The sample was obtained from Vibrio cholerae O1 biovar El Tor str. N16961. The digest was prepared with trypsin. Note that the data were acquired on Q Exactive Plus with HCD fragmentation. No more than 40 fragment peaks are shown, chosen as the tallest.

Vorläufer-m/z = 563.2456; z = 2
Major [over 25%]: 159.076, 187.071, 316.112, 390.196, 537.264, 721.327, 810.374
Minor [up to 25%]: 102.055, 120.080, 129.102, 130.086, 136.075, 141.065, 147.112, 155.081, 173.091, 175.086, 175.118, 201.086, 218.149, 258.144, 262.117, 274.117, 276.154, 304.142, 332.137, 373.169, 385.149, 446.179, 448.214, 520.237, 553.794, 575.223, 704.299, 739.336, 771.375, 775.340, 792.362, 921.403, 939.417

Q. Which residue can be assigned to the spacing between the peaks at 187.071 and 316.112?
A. Measured gap 129.041 versus residue mass 129.043: a match to glutamate (E).

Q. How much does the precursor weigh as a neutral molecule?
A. Neutral mass = 2 × (m/z − 1.00728) = 1124.477 Da.

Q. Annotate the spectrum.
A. {"y1 +K": 147.112, "y3 +DW": 448.214, "y6 +YQA": 810.374, "y7 +E": 939.417, "b2 +AD": 187.071, "b3 +E": 316.112, "y1-H2O": 129.102, "y1-NH3": 130.086, "y6-H2O": 792.362, "y7-H2O": 921.403, "a2": 159.076, "immonium E": 102.055, "immonium Y": 136.075}

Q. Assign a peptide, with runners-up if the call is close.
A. {"ADEYQADWK": "98%"}

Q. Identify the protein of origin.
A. Undecaprenyl-diphosphatase (uppP, Q9KUJ4), residues 139 to 147.

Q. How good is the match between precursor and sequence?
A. Theory gives m/z 563.2460; the error is then -0.7 ppm.